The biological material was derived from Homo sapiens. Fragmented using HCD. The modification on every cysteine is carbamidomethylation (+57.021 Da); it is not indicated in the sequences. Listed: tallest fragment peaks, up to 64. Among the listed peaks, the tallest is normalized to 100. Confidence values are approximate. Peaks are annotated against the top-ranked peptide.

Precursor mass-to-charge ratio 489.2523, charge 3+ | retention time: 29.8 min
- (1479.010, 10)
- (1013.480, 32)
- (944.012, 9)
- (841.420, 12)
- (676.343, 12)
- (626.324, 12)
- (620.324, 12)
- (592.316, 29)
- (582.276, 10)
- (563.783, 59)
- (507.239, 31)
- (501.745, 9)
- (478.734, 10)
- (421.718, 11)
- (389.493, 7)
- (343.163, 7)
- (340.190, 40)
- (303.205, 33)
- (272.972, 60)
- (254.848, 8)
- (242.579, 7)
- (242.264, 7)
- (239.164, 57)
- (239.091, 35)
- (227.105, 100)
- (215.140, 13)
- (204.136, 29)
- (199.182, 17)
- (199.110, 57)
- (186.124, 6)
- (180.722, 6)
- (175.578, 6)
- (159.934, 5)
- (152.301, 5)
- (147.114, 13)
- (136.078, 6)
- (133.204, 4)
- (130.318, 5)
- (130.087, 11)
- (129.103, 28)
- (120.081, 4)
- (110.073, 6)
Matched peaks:
147.114 → y1
204.136 → y2
303.205 → y3
626.324 → y6
841.420 → y8
478.734 → y9 2+
1013.480 → y10
507.239 → y10 2+
563.783 → y11 2+
620.324 → y12 2+
227.105 → b2
340.190 → b3
582.276 → b11 2+
129.103 → y1-H2O
130.087 → y1-NH3
186.124 → y2-H2O
676.343 → y13-NH3 2+
199.110 → a2
343.163 → internal ADVG
110.073 → immonium H
Plausible peptides:
#1 PEILGDSQHADVGK | confident, 99%
Modifications: none | Elemental formula: C62H100N18O23 | Explained intensity: 62% | Protein's organism: Homo sapiens | Neutral mass: 1464.735 Da | Order not shown by the fragments: P1-E2, S7-Q8, H9-D11